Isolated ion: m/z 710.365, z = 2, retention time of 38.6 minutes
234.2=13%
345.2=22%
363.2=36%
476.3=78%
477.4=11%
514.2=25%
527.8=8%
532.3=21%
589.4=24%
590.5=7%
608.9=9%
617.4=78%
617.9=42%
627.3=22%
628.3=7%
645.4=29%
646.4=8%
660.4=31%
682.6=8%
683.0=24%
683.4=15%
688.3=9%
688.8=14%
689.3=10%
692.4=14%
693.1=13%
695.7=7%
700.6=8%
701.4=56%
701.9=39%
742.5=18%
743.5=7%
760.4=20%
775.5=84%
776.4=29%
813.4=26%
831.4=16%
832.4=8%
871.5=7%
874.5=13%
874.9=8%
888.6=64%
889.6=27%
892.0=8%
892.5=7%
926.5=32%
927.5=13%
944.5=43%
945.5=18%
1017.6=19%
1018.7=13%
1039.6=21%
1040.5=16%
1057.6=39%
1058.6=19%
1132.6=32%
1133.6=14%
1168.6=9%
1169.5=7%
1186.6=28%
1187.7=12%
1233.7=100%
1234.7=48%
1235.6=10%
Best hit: SVTDEIDALLESK, very strong
Modifications: none
Elemental formula: C60H102N14O25
Theoretical neutral mass: 1418.7141 Da
Explained intensity: 82%
From protein: Ribosome-recycling factor (frr, B7GQS1)
Precursor neutral mass: 1418.715 Da
Annotation: y2 234.2; y3-H2O 345.2; y3 363.2; y4 476.3; y4 M+1 477.4; b5-H2O 514.2; b5 532.3; y5 589.4; y5 M+1 590.5; y11++ 617.4; b6-H2O 627.3; b6 645.4; b6 M+1 646.4; y6 660.4; prec-H2O++ 701.4; b7-H2O 742.5; b7-H2O M+1 743.5; b7 760.4; y7 775.5; y7 M+1 776.4; b8-H2O 813.4; b8 831.4; b8 M+1 832.4; y8-NH3 871.5; y8 888.6; y8 M+1 889.6; b9-H2O 926.5; b9-H2O M+1 927.5; b9 944.5; b9 M+1 945.5; y9 1017.6; y9 M+1 1018.7; b10-H2O 1039.6; b10-H2O M+1 1040.5; b10 1057.6; b10 M+1 1058.6; y10 1132.6; y10 M+1 1133.6; b11-H2O 1168.6; b11-H2O M+1 1169.5; b11 1186.6; b11 M+1 1187.7; y11 1233.7; y11 M+1 1234.7

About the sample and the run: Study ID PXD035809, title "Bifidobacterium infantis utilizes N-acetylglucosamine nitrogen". Species in the dataset: Bifidobacterium longum subsp. infantis and Bifidobacterium longum subsp. infantis ATCC 15697 = JCM 1222 = DSM 20088. The study tests whether Bifidobacterium longum subsp. infantis can use the nitrogen in N-acetylglucosamine (NAG), an amino sugar residue of human milk oligosaccharides, as a nitrogen source. The type strain was grown in modified MRS with complex nitrogen, L-cysteine only, or L-cysteine plus NAG, in triplicate. Some cultures carried 15N-labeled NAG or 15N-labeled L-cysteine so that incorporation into the proteome could be tracked and compared. Sample conditions: strain: ATCC 15697 (UMA 272); material: cells; medium: modified MRS with L-cysteine 0.03% only; time: mid-exponential phase. Proteolytic enzyme: trypsin. Measured on Orbitrap Fusion. MS2 resolution: low (0.5 m/z tolerance).